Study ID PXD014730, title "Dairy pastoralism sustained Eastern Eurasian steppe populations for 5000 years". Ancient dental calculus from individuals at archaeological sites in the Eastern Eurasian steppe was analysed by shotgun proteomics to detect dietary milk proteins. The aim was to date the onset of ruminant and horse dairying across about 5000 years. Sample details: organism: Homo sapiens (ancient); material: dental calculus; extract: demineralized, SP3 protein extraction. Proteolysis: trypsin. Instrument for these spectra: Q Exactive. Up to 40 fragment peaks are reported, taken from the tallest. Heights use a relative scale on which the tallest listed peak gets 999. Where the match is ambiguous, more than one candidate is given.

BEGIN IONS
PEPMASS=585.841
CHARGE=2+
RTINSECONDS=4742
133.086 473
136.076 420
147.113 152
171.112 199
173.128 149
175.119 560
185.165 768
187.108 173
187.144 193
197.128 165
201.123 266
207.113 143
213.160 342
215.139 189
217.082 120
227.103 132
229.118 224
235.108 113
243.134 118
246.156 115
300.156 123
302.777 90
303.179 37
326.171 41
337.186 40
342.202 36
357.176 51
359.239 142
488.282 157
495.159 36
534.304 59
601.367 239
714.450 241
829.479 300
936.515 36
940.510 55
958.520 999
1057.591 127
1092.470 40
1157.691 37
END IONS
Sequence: LVEDLLQ(+0.98)LAR, near certain
Chemical formula: C52H91N13O17
Monoisotopic mass: 1169.6656 Da
Matched intensity: 62%
Cleavages seen: 9 of 9
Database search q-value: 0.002
Residues whose order the peaks leave open: none
Ion assignments: 175.119 (y1), 185.165 (a2), 201.123 (internal VE-28), 213.160 (b2), 215.139 (internal LQ(+0.98)-28), 229.118 (internal VE), 243.134 (internal LQ(+0.98)), 246.156 (y2), 342.202 (b3), 359.239 (y3), 488.282 (y4), 601.367 (y5), 714.450 (y6), 829.479 (y7), 940.510 (y8-18), 958.520 (y8), 1057.591 (y9)